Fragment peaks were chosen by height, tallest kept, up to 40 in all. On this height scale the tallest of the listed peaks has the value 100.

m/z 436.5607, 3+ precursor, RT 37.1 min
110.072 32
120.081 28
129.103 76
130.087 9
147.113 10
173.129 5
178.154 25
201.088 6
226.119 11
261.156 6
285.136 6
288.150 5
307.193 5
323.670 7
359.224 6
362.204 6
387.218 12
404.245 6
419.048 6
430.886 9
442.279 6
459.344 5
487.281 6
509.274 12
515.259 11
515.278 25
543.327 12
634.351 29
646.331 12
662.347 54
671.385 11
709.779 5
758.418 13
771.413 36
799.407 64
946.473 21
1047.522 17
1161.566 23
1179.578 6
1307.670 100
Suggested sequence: RMVQFHFTNK
Confidence in the match: 0.99
Lower-ranked matches: none found
Mods: none
Chemical formula: C59H90N18O14S
Monoisotopic mass: 1306.6605 Da
Mass error: -0.1 ppm
Share of listed intensity explained: 84%
From protein: Mediator of RNA polymerase II transcription subunit 25 (MED25, Q71SY5)
Taxon: Homo sapiens
Neutral mass: 1306.660 Da
Order not fixed by the main ion series: R1-M2
Annotation:
1307.670	prec
129.103	y1-H2O
799.407	b6
662.347	b5
771.413	a6
110.072	immonium H
634.351	a5
120.081	immonium F
515.278	b4
1161.566	b9
946.473	b7
1047.522	b8
387.218	b3
646.331	y5
509.274	y4
515.259	b8-H2O++
147.113	y1
430.886	prec-NH3+++
130.087	y1-NH3
323.670	y5++
261.156	y2
362.204	y3
359.224	a3
285.136	int. FH
487.281	a4
288.150	b2

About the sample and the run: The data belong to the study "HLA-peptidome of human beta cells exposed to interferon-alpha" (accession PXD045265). Sample from Homo sapiens. Sample details: strain: ECN90 beta-cell line; material: pancreatic beta cells; treatment: interferon-alpha; fraction: even HPLC fractions pool. The samples were not digested with a protease. Source instrument: Q Exactive HF.